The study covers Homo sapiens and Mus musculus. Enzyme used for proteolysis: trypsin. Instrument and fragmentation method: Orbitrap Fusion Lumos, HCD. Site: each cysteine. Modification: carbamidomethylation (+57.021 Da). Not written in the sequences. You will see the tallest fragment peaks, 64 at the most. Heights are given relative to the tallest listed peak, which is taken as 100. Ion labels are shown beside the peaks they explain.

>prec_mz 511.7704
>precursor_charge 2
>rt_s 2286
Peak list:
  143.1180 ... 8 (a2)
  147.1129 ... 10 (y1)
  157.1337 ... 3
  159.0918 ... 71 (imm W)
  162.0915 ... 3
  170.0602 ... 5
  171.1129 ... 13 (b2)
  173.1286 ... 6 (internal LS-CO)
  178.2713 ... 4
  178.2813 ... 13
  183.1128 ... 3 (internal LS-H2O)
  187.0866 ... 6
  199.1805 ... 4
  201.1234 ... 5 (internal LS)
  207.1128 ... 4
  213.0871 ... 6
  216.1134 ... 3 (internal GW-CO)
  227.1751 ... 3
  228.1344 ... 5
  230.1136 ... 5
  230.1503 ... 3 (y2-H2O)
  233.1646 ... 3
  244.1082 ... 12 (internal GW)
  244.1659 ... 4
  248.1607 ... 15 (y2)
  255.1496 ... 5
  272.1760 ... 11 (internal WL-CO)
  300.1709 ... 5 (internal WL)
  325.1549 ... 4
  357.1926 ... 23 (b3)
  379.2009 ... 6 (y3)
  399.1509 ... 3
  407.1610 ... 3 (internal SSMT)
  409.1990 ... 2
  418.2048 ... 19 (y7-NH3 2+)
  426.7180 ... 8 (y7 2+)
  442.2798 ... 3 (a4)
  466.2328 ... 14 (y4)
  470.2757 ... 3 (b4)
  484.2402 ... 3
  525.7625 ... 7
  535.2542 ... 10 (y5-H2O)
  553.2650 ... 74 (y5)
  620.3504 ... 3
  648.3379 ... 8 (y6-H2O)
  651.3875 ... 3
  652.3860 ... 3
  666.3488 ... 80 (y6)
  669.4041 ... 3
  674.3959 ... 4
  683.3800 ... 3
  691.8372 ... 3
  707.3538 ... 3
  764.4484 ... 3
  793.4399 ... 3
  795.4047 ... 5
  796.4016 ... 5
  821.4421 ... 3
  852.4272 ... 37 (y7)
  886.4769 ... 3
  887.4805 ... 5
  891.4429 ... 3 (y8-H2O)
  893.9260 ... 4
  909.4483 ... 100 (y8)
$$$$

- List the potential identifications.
  LGWLSSMTK
ID confidence: 0.99